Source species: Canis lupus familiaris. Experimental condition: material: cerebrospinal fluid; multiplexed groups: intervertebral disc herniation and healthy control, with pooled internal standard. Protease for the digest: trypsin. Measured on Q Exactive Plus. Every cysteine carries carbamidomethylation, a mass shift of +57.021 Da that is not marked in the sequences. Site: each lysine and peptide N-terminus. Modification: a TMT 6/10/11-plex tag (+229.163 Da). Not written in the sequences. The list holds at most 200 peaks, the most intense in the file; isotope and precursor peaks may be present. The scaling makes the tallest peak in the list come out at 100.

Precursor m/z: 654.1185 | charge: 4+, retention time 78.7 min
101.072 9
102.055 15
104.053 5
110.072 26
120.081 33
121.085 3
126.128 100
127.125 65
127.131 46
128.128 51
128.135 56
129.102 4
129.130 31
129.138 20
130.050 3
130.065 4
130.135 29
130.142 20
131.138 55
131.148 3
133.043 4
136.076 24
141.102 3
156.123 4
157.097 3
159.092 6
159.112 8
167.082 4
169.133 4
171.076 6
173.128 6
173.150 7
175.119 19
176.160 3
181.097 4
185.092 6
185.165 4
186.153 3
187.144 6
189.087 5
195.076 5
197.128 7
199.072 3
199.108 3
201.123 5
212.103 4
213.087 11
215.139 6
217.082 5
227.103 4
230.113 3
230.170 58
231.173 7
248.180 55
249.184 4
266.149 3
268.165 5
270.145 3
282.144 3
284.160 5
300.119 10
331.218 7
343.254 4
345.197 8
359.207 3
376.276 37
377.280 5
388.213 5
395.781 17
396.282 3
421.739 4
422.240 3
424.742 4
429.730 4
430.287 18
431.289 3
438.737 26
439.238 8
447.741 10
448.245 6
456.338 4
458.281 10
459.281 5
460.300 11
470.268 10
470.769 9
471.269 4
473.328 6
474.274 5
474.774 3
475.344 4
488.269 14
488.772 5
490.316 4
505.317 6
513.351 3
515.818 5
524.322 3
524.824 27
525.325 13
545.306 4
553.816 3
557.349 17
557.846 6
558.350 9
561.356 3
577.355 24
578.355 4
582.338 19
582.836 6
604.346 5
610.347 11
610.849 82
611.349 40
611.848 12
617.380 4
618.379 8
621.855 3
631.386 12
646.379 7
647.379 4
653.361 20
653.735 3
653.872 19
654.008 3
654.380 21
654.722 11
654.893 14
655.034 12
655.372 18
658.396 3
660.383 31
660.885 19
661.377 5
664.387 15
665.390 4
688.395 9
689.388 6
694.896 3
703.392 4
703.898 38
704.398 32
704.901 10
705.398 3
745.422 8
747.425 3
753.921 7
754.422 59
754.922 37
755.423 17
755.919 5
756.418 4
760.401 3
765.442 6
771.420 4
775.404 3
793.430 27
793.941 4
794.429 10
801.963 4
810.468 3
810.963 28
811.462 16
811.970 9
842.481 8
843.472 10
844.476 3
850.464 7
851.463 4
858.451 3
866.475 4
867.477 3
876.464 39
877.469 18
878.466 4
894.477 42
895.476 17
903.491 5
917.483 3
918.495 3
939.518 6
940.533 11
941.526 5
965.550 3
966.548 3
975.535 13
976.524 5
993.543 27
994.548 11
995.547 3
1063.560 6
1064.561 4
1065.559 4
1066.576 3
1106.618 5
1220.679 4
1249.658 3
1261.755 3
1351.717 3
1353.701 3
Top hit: TVFSETVITSVGDEEGKK (high, 99%)
Explained intensity: 65% | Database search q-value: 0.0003 | Measured neutral mass: 2612.445 Da | Stretches of unproven order: G16-K17
Peak identities:
126.128 → reporter ion
610.849 → y7²⁺
127.125 → reporter ion
754.422 → y10²⁺
230.170 → cleaved tag
128.135 → reporter ion
131.138 → reporter ion
128.128 → reporter ion
127.131 → reporter ion
894.477 → b6
611.349 → y7²⁺+i
876.464 → b6-H2O
703.898 → y9²⁺
754.922 → y10²⁺+i
376.276 → y1
120.081 → imm. F
704.398 → y9²⁺+i
129.130 → reporter ion
660.383 → y8²⁺
130.135 → reporter ion
810.963 → y11²⁺
793.430 → b5
524.824 → y5²⁺
993.543 → b7
577.355 → b3
129.138 → reporter ion
130.142 → reporter ion
660.885 → y8²⁺+i
582.338 → y6²⁺
430.287 → b2
877.469 → b6-H2O+i
895.476 → b6+i
395.781 → y3²⁺
755.423 → y10²⁺+2i
811.462 → y11²⁺+i
664.387 → b4
102.055 → imm. E
525.325 → y5²⁺+i
975.535 → y14²⁺
611.848 → y7²⁺+2i
460.300 → y4²⁺
994.548 → b7+i
794.429 → b5+i
704.901 → y9²⁺+2i
811.970 → y11²⁺+2i
745.422 → y10-H2O²⁺
646.379 → b4-H2O
197.128 → internal IT-H2O
331.218 → b1
231.173 → cleaved tag+i
171.076 → internal TS-H2O
173.128 → internal TV-CO
215.139 → internal IT
582.836 → y6²⁺+i
187.144 → internal IT-CO
201.123 → internal TV
217.082 → internal SE
755.919 → y10²⁺+3i
377.280 → y1+i
189.087 → internal TS
515.818 → y5-H2O²⁺
665.390 → b4+i
1220.679 → y7
578.355 → b3+i
878.466 → b6-H2O+2i
647.379 → b4-H2O+i
129.102 → internal VG-CO
801.963 → y11-H2O²⁺
431.289 → b2+i
131.148 → reporter ion
705.398 → y9²⁺+3i
121.085 → imm. F+i
965.550 → a7
966.548 → a7+i
995.547 → b7+2i
396.282 → y3²⁺+i
157.097 → internal VG
694.896 → y9-H2O²⁺
199.072 → internal SE-H2O